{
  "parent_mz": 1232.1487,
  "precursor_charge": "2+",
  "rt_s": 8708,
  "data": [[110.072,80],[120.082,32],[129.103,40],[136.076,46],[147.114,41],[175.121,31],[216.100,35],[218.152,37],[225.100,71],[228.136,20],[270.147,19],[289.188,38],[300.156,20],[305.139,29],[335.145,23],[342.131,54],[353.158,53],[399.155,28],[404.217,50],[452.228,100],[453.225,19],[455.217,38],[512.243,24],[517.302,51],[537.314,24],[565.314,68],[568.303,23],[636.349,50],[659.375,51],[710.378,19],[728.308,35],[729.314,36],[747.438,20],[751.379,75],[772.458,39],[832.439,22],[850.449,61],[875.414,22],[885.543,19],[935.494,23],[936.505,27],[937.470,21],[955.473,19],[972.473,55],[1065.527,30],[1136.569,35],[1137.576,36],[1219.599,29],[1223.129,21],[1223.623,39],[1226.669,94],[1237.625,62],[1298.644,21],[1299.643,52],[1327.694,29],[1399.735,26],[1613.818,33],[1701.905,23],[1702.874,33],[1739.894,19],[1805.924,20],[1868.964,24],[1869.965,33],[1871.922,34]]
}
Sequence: HSQVLADVSQATPEDIIAAIDAAK (99%)
Modified residues: none; Molecular formula: C106H175N29O38; Intensity explained: 67%; Source protein: Multifunctional fusion protein (PUT2, Q5AK46); Residues: 113-136; Organism: Candida albicans; Observed mass: 2462.283 Da; Order taken from the database: H1-S2, P13-D15
Peak annotations:
- b4, 452.228
- y12, 1226.669
- immonium H, 110.072
- b7, 751.379
- b2, 225.100
- b5, 565.314
- b12, 1237.625
- b8, 850.449
- int. PED, 342.131
- b3, 353.158
- y5, 517.302
- y7, 659.375
- y4, 404.217
- b6, 636.349
- y1, 147.114
- y1-H2O, 129.103
- precursor-NH3++, 1223.623
- y8, 772.458
- int. PEDI, 455.217
- y3, 289.188
- y2, 218.152
- b11 13C, 1137.576
- b11, 1136.569
- int. SQ, 216.100
- b10, 1065.527
- y13, 1327.694
- b12-H2O, 1219.599
- a5, 537.314
- b3-H2O, 335.145
- int. PEDII, 568.303
- b8-H2O, 832.439
- precursor-H2O++, 1223.129
- b9, 937.470
- int. LAD, 300.156
- int. QV, 228.136
- y9, 885.543
- int. ATP, 270.147

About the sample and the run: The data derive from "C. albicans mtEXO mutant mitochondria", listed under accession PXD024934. The sample was sourced from Candida albicans. Sample details: material: isolated mitochondria; extract: FASP trypsin digest. Peptides were produced with trypsin as the protease. Instrument used: LTQ Orbitrap Elite. Fragmentation used: HCD.